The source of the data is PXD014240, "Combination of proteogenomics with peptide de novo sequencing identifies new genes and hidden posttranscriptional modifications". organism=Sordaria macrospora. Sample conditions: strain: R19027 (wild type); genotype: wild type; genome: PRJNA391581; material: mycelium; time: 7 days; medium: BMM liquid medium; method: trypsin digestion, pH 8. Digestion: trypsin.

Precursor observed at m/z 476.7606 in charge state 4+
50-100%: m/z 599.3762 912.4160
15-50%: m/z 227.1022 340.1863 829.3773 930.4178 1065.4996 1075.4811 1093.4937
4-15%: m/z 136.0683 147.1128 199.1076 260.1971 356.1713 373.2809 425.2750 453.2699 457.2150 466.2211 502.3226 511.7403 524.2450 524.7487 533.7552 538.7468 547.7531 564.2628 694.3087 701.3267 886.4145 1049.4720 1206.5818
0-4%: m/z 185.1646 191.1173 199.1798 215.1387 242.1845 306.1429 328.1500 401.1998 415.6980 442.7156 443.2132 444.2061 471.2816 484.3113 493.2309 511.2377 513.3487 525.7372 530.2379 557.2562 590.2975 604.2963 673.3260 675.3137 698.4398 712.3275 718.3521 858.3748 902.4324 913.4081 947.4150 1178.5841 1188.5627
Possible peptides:
1. AFHHAHQTYLVPEILK [0.99]
PTMs: none | Elemental formula: C90H134N24O22 | Calculated monoisotopic mass: 1903.0105 Da | Mass error: +1.5 ppm | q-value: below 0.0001 | Protein match: Amidohydrolase-related domain-containing protein (SMACR_09539, A0A8S9A0V4) | Protein's organism: Sordaria macrospora | Neutral mass: 1903.013 Da | Stretches of unproven order: A1-H3, T8-Y9
Peak annotations: y5 at 599.38, b8-H2O at 912.42, b9 at 1093.49, int. PE at 227.10, b9-H2O at 1075.48, int. PEI at 340.19, a9 at 1065.50, b7 at 829.38, b10 at 1206.58, y3 at 373.28, y2 at 260.20, b6 at 701.33, y4 at 502.32, y1 at 147.11, int. PEIL at 453.27, int. PE-CO at 199.11, b3 at 356.17, b5 at 564.26, a10 at 1178.58, y4-H2O at 484.31, a2 at 191.12, y6 at 698.44, b10-H2O at 1188.56, y2-H2O at 242.18, int. HQTY at 530.24, b4 at 493.23, b8-NH3 at 913.41